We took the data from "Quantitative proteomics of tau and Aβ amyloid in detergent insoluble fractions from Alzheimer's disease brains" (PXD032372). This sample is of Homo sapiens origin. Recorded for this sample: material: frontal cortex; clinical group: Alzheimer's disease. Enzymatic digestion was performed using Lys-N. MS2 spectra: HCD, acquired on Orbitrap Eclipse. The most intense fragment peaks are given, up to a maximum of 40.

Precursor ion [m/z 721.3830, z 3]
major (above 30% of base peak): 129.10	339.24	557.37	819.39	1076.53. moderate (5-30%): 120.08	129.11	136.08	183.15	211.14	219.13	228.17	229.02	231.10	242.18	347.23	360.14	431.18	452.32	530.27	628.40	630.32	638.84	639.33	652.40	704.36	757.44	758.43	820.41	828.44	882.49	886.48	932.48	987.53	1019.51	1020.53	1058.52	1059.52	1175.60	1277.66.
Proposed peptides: {"KVFSNGADLSGVTEEAPLKLS": 0.99}
Modified residues: none | Elemental formula: C95H156N24O33 | Calculated monoisotopic mass: 2161.1267 Da | Mass error: +0.2 ppm | Matched intensity: 68% | Bond coverage: 13 of 20 | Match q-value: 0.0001 | Protein match: Alpha-1-antitrypsin (SERPINA1, P01009) | Position in protein: 334-354 | Protein's organism: Homo sapiens | Observed mass: 2161.127 Da | Residues whose order the peaks leave open: K1-V2, F3-A7, P17-L18, L20-S21
What each peak is: 120.08 imm F; 211.14 b2-NH3; 219.13 y2; 228.17 b2; 231.10 int(TE); 242.18 int(LK); 339.24 int(PLK); 347.23 y3; 360.14 int(TEE); 431.18 int(TEEA); 452.32 int(PLKL); 530.27 b11-NH3^2; 557.37 y5; 628.40 y6; 630.32 b13-NH3^2; 638.84 b13^2; 704.36 b7; 757.44 y7; 819.39 b8; 886.48 y8; 932.48 b9; 987.53 y9; 1019.51 b10; 1020.53 b20-NH3^2; 1058.52 b11-H2O; 1059.52 b11-NH3; 1076.53 b11; 1175.60 b12